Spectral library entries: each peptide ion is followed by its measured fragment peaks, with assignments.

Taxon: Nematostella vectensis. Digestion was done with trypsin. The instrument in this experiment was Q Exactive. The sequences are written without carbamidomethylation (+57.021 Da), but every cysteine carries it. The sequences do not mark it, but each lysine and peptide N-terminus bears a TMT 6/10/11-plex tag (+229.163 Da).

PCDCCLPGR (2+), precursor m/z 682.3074
230.169	100 "cleaved tag"
1206.477	96
654.392	67
545.329	57
762.336	51 "y6"
1205.482	44
312.165	36 "y3-NH3"
922.337	34 "b5"
175.118	34 "y1"
602.275	34 "b3"
1188.455	31
1134.443	27
329.191	26 "y3"
110.071	23
1035.421	23 "b6"
301.206	22
1007.426	19 "a6"
544.326	19
133.042	17 "Imm-C(cam)"
894.341	17 "a5"
176.159	15
664.375	15
188.159	14
844.503	13
573.304	12
636.801	12
429.263	11
392.221	11
136.075	11
172.107	11
831.328	10
535.309	10
527.319	10
457.295	9
636.381	9
248.179	9
517.335	9
112.087	9 "Imm-R-NH3"
269.159	8
506.278	8
158.092	8 "y1-NH3"
517.297	8
273.211	8
1037.391	7 "y8"
229.117	7
116.016	7
442.275	7 "y4"
573.977	7
487.251	7 "b2"
877.358	7 "y7"
377.237	6
433.294	6
344.211	5
1115.462	5
102.055	5
534.305	5
429.299	5
215.113	5 "y2-NH3"
376.274	5
620.392	5
212.102	5
158.135	5
390.170	4
702.344	4
Probability: 99%